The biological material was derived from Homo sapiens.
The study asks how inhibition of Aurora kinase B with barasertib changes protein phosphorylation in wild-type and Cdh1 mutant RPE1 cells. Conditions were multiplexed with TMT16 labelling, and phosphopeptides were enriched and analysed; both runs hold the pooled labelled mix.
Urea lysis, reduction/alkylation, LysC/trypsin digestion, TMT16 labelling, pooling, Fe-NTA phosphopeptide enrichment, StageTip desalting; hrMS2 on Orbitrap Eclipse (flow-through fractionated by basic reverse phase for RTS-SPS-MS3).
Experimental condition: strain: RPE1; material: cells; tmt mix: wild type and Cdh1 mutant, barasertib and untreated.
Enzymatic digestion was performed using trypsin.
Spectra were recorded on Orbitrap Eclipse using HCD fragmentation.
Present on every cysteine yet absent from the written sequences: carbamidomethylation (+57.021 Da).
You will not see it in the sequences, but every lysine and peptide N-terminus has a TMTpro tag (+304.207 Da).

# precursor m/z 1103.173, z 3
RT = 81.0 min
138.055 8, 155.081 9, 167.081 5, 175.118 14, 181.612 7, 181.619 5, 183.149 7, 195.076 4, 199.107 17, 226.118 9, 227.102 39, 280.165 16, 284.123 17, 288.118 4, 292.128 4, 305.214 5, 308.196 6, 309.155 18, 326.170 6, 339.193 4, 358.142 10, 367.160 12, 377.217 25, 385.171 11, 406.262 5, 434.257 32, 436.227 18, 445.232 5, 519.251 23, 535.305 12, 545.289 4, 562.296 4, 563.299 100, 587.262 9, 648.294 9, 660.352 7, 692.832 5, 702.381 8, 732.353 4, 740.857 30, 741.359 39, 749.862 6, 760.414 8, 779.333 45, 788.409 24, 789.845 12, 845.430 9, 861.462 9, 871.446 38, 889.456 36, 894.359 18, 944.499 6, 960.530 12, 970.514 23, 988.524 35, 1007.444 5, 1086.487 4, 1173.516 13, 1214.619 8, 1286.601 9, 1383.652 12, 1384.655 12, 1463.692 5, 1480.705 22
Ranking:
  EEPQTVPEMPGETPPLS[+79.9663]PIDMESQER	very strong
PTMs: phosphorylation on S17 | Elemental formula: C131[13C]7H221N32[15N]2O53PS2 | Calculated mass: 3306.4998 Da | Matched intensity: 81% | Protein: Transcription factor Jun (JUN, P05412) | Stretches of unproven order: P7-E8, M9-T13, P14-P18, S23-E25
Annotated peaks: 563.299 (b2); 779.333 (y6); 741.359 (y13-H3PO4^2 isotope); 227.102 (internal-EP); 871.446 (b5-H2O); 889.456 (b5); 988.524 (b6); 434.257 (b1); 740.857 (y13-H3PO4^2); 788.409 (b4); 970.514 (b6-H2O); 519.251 (y4); 1480.705 (y13-H3PO4); 894.359 (y7); 284.123 (internal-PGE); 199.107 (internal-TP); 175.118 (y1); 1173.516 (y10-H3PO4); 1384.655 (y12-H3PO4 isotope); 1383.652 (y12-H3PO4); 960.530 (a6); 535.305 (a2); 789.845 (y13^2); 385.171 (internal-PGET); 358.142 (internal-PEM); 1286.601 (y11-H3PO4); 226.118 (internal-PQ); 648.294 (y5); 861.462 (a5); 587.262 (y10-H3PO4^2); 155.081 (internal-PG); 760.414 (a4); 1214.619 (b8); 660.352 (b3); 326.170 (internal-VPE); 308.196 (internal-PPL); 305.214 (tag ion); 406.262 (a1); 1007.444 (y8); 1086.487 (y9-H2O); 545.289 (b2-H2O); 288.118 (internal-GET)